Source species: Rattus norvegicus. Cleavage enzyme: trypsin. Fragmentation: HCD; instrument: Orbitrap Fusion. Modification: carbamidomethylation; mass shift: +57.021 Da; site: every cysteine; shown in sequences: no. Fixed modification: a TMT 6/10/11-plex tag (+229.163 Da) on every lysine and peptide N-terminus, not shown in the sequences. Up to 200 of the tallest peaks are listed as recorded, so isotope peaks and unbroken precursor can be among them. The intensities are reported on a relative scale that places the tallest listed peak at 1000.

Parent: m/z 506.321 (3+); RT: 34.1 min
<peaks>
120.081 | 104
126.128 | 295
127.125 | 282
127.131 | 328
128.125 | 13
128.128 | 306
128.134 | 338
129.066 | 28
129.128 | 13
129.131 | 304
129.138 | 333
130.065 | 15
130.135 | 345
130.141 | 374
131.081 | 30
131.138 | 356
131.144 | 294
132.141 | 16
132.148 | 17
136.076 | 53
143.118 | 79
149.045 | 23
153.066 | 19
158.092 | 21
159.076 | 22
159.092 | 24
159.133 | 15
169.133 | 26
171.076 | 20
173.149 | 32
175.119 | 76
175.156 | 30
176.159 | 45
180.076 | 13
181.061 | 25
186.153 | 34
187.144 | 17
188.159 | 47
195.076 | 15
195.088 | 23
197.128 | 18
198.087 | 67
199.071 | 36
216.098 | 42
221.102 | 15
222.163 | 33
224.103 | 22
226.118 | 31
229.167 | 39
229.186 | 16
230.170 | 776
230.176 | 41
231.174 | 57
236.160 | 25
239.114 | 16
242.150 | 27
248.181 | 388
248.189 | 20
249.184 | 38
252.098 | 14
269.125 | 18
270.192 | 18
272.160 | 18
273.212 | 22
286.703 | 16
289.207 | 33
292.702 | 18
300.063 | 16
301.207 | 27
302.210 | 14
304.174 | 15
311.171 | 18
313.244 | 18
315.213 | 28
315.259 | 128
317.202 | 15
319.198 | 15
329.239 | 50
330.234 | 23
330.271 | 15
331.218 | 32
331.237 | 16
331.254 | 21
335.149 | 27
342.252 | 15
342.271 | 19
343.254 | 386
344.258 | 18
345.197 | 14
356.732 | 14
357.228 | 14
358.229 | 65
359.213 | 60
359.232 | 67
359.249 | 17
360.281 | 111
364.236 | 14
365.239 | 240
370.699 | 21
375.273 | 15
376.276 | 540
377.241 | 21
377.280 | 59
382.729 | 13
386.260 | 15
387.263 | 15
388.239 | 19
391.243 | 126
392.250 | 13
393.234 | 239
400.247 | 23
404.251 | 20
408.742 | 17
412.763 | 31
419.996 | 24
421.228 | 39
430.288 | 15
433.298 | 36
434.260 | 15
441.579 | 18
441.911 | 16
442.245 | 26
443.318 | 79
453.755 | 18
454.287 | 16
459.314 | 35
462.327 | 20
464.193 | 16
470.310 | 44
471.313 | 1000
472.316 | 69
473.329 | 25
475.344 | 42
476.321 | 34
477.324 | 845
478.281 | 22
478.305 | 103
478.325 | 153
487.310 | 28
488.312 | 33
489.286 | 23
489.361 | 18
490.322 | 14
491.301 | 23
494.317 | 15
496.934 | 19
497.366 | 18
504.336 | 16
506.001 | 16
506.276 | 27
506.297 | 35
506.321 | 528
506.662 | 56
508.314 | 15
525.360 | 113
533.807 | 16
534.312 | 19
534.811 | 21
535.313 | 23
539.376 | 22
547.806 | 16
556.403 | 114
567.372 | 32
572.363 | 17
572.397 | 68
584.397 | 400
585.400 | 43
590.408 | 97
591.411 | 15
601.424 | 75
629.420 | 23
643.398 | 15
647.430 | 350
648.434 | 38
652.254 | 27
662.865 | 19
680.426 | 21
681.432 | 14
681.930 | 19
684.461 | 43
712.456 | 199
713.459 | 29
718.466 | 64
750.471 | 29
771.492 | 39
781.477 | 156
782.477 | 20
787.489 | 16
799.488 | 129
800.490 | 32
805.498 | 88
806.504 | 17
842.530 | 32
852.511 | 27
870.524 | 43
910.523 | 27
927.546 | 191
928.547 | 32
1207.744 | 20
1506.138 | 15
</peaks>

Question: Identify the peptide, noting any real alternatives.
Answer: LQLQSAGITK - 99%

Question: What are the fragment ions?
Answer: 126.128 -> reporter, 127.125 -> reporter, 127.131 -> reporter, 128.125 -> reporter, 128.128 -> reporter, 128.134 -> reporter, 129.066 -> int AG, 129.128 -> reporter, 129.131 -> reporter, 129.138 -> reporter, 130.135 -> reporter, 130.141 -> reporter, 131.081 -> int SA-28, 131.138 -> reporter, 131.144 -> reporter, 132.141 -> reporter isotope, 132.148 -> reporter isotope, 159.076 -> int SA, 198.087 -> int QS-18, 216.098 -> int QS, 230.170 -> intact tag, 231.174 -> intact tag isotope, 242.150 -> int QL, 272.160 -> int GIT, 286.703 -> y3-18^2+, 315.213 -> y4-18^2+, 315.259 -> a1, 343.254 -> b1, 344.258 -> b1 isotope, 359.249 -> y1-17, 376.276 -> y1, 377.280 -> y1 isotope, 443.318 -> a2, 454.287 -> b2-17, 459.314 -> y2-18, 471.313 -> b2, 472.316 -> b2 isotope, 477.324 -> y2, 478.325 -> y2 isotope, 506.321 -> precursor^3+, 556.403 -> a3, 567.372 -> b3-17, 572.397 -> y3-18, 584.397 -> b3, 585.400 -> b3 isotope, 590.408 -> y3, 591.411 -> y3 isotope, 629.420 -> y4-18, 647.430 -> y4, 648.434 -> y4 isotope, 684.461 -> a4, 712.456 -> b4, 713.459 -> b4 isotope, 718.466 -> y5, 771.492 -> a5, 781.477 -> b5-18, 782.477 -> b5-18 isotope, 787.489 -> y6-18, 799.488 -> b5, 800.490 -> b5 isotope, 805.498 -> y6, 806.504 -> y6 isotope, 842.530 -> a6, 852.511 -> b6-18, 870.524 -> b6, 910.523 -> b7-17, 927.546 -> b7, 928.547 -> b7 isotope

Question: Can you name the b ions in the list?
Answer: b1, b2, b3, b4, b5, b6 and b7.

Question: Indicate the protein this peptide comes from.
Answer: B box and SPRY domain-containing protein (Bspry, Q6P6S3), residues 123 to 132; it is shared, with other genes numbering 1.

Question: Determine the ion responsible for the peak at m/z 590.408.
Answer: m/z 590.408 is identified as y3, representing the last 3 residues (ITK), charge 1+.

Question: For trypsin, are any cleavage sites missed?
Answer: Zero.